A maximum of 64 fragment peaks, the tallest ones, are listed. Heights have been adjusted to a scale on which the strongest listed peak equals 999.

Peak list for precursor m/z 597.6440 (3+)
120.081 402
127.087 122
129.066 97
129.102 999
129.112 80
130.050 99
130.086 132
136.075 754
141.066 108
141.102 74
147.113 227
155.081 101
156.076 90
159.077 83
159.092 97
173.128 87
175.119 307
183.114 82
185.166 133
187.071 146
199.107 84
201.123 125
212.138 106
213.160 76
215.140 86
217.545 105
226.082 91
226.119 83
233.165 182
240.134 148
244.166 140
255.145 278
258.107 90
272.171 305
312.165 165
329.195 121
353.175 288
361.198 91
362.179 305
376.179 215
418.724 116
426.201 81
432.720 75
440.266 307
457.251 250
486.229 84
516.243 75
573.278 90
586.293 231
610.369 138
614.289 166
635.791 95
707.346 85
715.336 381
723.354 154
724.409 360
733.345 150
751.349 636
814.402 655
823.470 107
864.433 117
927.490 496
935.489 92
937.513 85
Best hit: EAERQHIIVEEQGPR (secure)
Modified residues: none; Chemical formula: C75H123N25O26; Calculated monoisotopic mass: 1789.9071 Da; Precursor error: +1.7 ppm; Cleavages seen: 11 of 14; Observed mass: 1789.910 Da
What each peak is: y7 814.402; b6 751.349; y8 927.490; y6 715.336; y1 175.119; y2 272.171; y2-NH3 255.145; y4 457.251; y5 586.293; b6²⁺ 376.179; b5 614.289; y3-NH3 312.165; b12-NH3²⁺ 723.354; b6-H2O 733.345; y3 329.195; b7 864.433; b4 486.229; imm(R) 129.112; b7²⁺ 432.720

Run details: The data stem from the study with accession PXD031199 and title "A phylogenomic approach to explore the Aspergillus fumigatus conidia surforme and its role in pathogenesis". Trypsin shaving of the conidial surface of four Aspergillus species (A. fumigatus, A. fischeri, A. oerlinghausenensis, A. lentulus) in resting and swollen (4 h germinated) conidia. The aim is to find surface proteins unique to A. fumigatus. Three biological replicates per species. The digest was prepared with trypsin. Instrument of acquisition: Q Exactive HF.